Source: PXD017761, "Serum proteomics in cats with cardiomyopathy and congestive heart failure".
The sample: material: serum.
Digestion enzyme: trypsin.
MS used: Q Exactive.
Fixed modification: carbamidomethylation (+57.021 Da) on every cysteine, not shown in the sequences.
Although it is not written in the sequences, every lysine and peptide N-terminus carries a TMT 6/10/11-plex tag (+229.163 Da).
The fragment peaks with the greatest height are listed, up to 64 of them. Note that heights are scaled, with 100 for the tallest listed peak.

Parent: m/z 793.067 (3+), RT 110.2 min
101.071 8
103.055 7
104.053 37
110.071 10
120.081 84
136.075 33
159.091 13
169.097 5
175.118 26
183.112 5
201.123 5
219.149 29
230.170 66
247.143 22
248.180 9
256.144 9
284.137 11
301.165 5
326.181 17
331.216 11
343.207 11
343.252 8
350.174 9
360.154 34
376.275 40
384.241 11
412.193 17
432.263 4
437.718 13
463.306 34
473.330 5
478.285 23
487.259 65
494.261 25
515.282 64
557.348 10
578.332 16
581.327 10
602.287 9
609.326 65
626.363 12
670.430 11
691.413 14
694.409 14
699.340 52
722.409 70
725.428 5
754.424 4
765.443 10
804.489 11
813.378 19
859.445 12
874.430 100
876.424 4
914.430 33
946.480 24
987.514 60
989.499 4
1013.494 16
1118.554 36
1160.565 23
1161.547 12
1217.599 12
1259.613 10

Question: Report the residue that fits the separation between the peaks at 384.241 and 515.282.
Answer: Gap 131.041: methionine (M), residue mass 131.040.

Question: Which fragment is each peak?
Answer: y1 = 175.12; y3 = 343.21; y5 = 487.26; y6 = 602.29; y7 = 699.34; y7++ = 350.17; y8 = 813.38; y9 = 914.43; y10 = 1013.49; y11 = 1160.57; b2 = 384.24; b3 = 515.28; b6 = 874.43; b7 = 987.51; b8 = 1118.55; y3-NH3 = 326.18; int(PA) = 169.10; int(VT-H2O) = 183.11; int(VT) = 201.12; int(VF-CO) = 219.15; int(VF) = 247.14; int(PFD) = 360.15; Imm-M = 104.05; Imm-F = 120.08; whole tag = 230.17

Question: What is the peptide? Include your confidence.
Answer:
  PGMPFDLMVFVTNPDGSPAR [very strong]

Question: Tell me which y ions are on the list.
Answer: y1, y3, y5, y6, y7, y8, y9, y10 and y11.